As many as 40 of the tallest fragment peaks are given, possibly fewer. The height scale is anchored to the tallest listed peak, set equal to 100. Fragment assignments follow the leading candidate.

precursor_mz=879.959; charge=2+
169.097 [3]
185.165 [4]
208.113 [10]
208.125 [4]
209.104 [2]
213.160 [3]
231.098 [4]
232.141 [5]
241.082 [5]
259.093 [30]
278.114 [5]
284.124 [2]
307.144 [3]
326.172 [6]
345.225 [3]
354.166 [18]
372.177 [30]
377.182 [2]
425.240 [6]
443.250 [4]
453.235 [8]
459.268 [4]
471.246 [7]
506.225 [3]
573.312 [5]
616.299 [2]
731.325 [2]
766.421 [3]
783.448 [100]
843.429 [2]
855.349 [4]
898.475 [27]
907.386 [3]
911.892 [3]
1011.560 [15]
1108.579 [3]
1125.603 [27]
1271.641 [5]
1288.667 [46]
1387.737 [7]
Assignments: 783.448 = y7; 1288.667 = y11; 372.177 = b3; 259.093 = b2; 898.475 = y8; 1125.603 = y10; 354.166 = b3-H2O; 1011.560 = y9; 453.235 = b4-H2O; 1387.737 = y12; 471.246 = b4; 326.172 = LDP internal; 241.082 = b2-H2O; 573.312 = y5; 1271.641 = y11-NH3; 232.141 = y2; 278.114 = YN internal; 231.098 = a2; 185.165 = LV-CO internal; 459.268 = y4; 443.250 = a4; 766.421 = y7-NH3; 1108.579 = y10-NH3; 506.225 = YNLD internal; 213.160 = LV internal; 345.225 = y3; 731.325 = b6-NH3; 377.182 = VYN internal; 616.299 = b5-H2O; 843.429 = b7-H2O
Peptide: EELVYNLDPLNNLGR - 0.99
Modifications: none; Formula: C77H123N21O26; Monoisotopic mass: 1757.8948 Da; Bonds covered: 11 of 14; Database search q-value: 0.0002; Precursor neutral mass: 1757.903 Da; Residues the ladder does not order: P9-L10, G14-R15

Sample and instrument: Sampled organism(s): Mus musculus. Conditions of this sample: material: cerebrospinal fluid. The protease used was trypsin. Instrument = Q Exactive HF; fragmentation = HCD.